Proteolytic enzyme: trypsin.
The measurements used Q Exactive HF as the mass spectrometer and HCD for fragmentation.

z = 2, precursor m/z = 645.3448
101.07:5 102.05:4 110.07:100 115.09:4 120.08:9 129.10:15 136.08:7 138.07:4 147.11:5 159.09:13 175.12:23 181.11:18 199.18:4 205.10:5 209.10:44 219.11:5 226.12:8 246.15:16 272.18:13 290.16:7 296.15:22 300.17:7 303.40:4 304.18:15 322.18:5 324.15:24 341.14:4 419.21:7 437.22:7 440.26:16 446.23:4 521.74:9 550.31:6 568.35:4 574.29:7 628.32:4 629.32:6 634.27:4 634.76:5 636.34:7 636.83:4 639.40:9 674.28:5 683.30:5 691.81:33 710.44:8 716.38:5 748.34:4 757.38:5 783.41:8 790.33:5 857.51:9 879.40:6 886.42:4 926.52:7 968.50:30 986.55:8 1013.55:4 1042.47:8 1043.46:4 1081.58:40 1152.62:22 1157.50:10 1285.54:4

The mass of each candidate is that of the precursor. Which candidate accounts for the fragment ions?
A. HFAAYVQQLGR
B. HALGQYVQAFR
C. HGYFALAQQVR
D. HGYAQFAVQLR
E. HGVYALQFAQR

HALGQYVQAFR, option B.

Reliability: almost certain, 99%
Fragment annotation: y1+ 175.12, y6+ 783.41, y9+ 1081.58, y10+ 1152.62, b2+ 209.10, b3+ 322.18, b9+ 968.50, b3-H2O+ 304.18, a2+ 181.11, prec-H2O++ 636.34, prec-NH3++ 636.83, int AF 219.11, imm Q 101.07, imm H 110.07, imm F 120.08, imm Y 136.08